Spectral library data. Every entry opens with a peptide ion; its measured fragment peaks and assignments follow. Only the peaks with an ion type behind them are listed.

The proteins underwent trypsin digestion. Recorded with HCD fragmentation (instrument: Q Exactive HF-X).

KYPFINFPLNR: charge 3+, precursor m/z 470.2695
mz: 120.083, int: 800 "immonium F"
mz: 136.078, int: 113 "immonium Y"
mz: 158.094, int: 46 "y1-NH3"
mz: 175.121, int: 227 "y1"
mz: 250.156, int: 262 "y4^2+"
mz: 272.138, int: 41 "y2-NH3"
mz: 289.165, int: 67 "y2"
mz: 292.170, int: 37 "b2"
mz: 358.217, int: 90 "int. PFI"
mz: 385.227, int: 44 "y3-NH3"
mz: 402.251, int: 805 "y3"
mz: 472.260, int: 107 "int. PFIN"
mz: 482.277, int: 69 "y4-NH3"
mz: 499.305, int: 999 "y4"
mz: 536.296, int: 198 "b4"
mz: 646.374, int: 149 "y5"
mz: 649.381, int: 74 "b5"
mz: 746.396, int: 94 "b6-NH3"
mz: 760.416, int: 103 "y6"
mz: 763.425, int: 95 "b6"
Conf.: firm

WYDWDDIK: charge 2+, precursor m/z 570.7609
mz: 129.104, int: 354 "y1-H2O"
mz: 130.088, int: 174 "y1-NH3"
mz: 136.077, int: 246 "immonium Y"
mz: 147.115, int: 380 "y1"
mz: 159.094, int: 999 "immonium W"
mz: 242.189, int: 58 "y2-H2O"
mz: 260.200, int: 501 "y2"
mz: 322.159, int: 378 "a2"
mz: 375.228, int: 122 "y3"
mz: 417.143, int: 124 "int. DWD"
mz: 490.257, int: 136 "y4"
mz: 532.175, int: 194 "int. DWDD"
mz: 676.337, int: 195 "y5"
mz: 791.367, int: 457 "y6"
mz: 954.436, int: 302 "y7"
Conf.: firm

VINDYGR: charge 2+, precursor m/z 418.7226
mz: 129.115, int: 97 "immonium R"
mz: 136.077, int: 238 "immonium Y"
mz: 175.121, int: 409 "y1"
mz: 185.167, int: 936 "a2"
mz: 213.163, int: 168 "b2"
mz: 395.209, int: 389 "y3"
mz: 510.233, int: 110 "y4"
mz: 607.256, int: 108 "y5-NH3"
mz: 624.282, int: 999 "y5"
mz: 737.367, int: 151 "y6"
Conf.: good

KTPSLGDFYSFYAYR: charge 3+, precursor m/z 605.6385
mz: 120.083, int: 902 "immonium F"
mz: 136.077, int: 999 "immonium Y"
mz: 175.121, int: 265 "y1"
mz: 338.186, int: 109 "y2"
mz: 409.224, int: 328 "y3"
mz: 470.232, int: 118 "int. PSLGD"
mz: 572.290, int: 568 "y4"
mz: 699.377, int: 202 "b7"
mz: 719.360, int: 320 "y5"
mz: 806.388, int: 422 "y6"
mz: 846.448, int: 225 "b8"
mz: 969.454, int: 128 "y7"
Conf.: firm

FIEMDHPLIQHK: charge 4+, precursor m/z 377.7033
mz: 101.073, int: 28 "immonium Q"
mz: 102.057, int: 39 "immonium E"
mz: 110.073, int: 193 "immonium H"
mz: 120.082, int: 999 "immonium F"
mz: 129.104, int: 107 "y1-H2O"
mz: 130.088, int: 61 "y1-NH3"
mz: 147.115, int: 99 "y1"
mz: 183.151, int: 32 "int. PL-CO"
mz: 211.146, int: 18 "int. PL"
mz: 215.142, int: 49 "int. IE-CO"
mz: 225.101, int: 38 "int. DH-CO"
mz: 233.168, int: 254 "a2"
mz: 243.137, int: 21 "int. IE"
mz: 253.096, int: 104 "int. DH"
mz: 261.162, int: 37 "b2"
mz: 266.164, int: 32 "y2-H2O"
mz: 284.175, int: 68 "y2"
mz: 368.235, int: 52 "y6^2+"
mz: 384.137, int: 33 "int. MDH"
mz: 394.226, int: 27 "y3-H2O"
mz: 395.208, int: 48 "y3-NH3"
mz: 412.237, int: 27 "y3"
mz: 436.764, int: 29 "y7^2+"
mz: 513.181, int: 26 "int. EMDH"
mz: 525.320, int: 48 "y4"
mz: 559.799, int: 36 "y9^2+"
mz: 615.316, int: 29 "y10-H2O^2+"
mz: 624.321, int: 40 "y10^2+"
mz: 638.406, int: 25 "y5"
mz: 735.460, int: 128 "y6"
Conf.: firm